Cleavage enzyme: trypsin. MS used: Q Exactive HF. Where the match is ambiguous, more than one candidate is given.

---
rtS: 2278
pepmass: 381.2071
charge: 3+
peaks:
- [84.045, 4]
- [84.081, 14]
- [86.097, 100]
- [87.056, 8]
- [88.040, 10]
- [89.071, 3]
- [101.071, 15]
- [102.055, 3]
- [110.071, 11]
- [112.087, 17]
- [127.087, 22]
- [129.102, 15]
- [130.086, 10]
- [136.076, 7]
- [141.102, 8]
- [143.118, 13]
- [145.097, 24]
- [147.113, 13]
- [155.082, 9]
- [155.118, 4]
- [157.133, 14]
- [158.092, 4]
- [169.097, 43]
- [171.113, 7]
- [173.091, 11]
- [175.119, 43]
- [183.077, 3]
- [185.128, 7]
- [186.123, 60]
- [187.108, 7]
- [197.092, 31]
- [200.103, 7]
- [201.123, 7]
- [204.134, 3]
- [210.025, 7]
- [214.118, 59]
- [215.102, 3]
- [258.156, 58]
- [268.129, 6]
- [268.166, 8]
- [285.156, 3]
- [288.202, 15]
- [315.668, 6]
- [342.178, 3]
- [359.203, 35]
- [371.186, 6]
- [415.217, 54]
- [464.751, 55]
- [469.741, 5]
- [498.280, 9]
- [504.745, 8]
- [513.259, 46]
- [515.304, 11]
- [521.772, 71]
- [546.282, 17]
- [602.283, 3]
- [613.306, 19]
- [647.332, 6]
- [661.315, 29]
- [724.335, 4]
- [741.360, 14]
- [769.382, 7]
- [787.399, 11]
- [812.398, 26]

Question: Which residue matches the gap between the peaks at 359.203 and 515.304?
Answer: A gap of 156.101 fits arginine (R), residue mass 156.101.

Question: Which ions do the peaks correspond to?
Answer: {"175.119": "y1 +R", "359.203": "y3 +PS", "515.304": "y4 +R", "258.156": "y4²⁺", "315.668": "y5²⁺ +D", "415.217": "y7²⁺ +AQ", "464.751": "y8²⁺ +V", "521.772": "y9²⁺ +N", "214.118": "b2 +VN", "158.092": "y1-NH3", "342.178": "y3-NH3", "498.280": "y4-NH3", "613.306": "y5-NH3", "741.360": "y6-NH3", "371.186": "y6-NH3²⁺", "812.398": "y7-NH3", "513.259": "y9-NH3²⁺", "197.092": "b2-NH3", "186.123": "a2", "143.118": "int VA-CO", "171.113": "int VA", "200.103": "int AQ", "285.156": "int NVA", "84.045": "immonium Q-NH3", "87.056": "immonium N", "88.040": "immonium D", "101.071": "immonium Q", "112.087": "immonium R-NH3"}

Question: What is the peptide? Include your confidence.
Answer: VNVAQDRPSR [0.99]

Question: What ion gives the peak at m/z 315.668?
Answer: m/z 315.668 is y5²⁺: the last 5 residues (DRPSR), charge 2+.

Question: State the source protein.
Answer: RRM domain-containing protein (LOC100811487, A0A0R0JQU1), residues 287 to 296.

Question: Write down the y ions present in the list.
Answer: y1, y3, y4, y5, y7, y8 and y9.